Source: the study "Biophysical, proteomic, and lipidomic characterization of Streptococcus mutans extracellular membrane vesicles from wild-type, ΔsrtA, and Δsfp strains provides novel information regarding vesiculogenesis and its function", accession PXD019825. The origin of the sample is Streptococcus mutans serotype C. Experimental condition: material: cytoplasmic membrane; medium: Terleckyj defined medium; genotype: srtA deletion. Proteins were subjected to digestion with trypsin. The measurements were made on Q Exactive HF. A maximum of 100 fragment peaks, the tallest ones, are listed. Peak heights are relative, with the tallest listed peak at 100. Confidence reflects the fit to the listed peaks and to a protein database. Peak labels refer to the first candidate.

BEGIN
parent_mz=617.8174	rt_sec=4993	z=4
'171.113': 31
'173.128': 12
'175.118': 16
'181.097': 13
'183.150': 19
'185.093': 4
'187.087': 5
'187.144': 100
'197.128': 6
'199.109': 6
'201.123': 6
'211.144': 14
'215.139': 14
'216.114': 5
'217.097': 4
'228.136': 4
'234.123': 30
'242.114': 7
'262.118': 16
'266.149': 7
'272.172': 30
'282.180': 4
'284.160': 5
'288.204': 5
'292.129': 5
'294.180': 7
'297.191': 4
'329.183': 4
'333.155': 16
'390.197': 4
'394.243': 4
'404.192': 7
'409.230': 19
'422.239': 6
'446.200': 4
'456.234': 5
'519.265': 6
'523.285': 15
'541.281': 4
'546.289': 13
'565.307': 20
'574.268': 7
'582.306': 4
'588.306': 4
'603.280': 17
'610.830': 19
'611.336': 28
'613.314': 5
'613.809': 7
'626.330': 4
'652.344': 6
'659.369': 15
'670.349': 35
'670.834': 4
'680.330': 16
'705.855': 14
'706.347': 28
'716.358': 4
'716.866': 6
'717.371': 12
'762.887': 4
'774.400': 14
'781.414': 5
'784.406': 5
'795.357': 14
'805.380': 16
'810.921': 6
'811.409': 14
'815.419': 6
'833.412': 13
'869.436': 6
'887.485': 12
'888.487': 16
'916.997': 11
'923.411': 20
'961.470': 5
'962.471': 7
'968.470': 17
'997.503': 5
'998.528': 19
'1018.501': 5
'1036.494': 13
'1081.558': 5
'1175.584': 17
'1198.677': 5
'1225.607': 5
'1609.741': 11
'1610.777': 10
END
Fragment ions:
565.307	y4
680.330	y5 +D
795.357	y6 +D
923.411	y7 +Q
1036.494	y8 +L
1609.741	y13
805.380	y13++
869.436	y14++ +K
961.470	y16++ +AI
215.139	b2 +TI
329.183	b3 +N
716.866	b13++
1018.501	y8-H2O
574.268	y9-NH3++
1175.584	y20-NH3++
197.128	b2-H2O
187.144	a2
613.314	precursor-H2O++++
297.191	int KPA
333.155	int NFA
404.192	int NFAA
446.200	int PAYN
Best candidate: TINFAAIKPAYNQLQDDFRDK [very likely]
Modifications: none
Chemical formula: C111H170N30O34
Calculated monoisotopic mass: 2467.2496 Da
Error: -3.7 ppm
Explained intensity: 31%
Bonds covered: 10 of 20
Observed mass: 2467.240 Da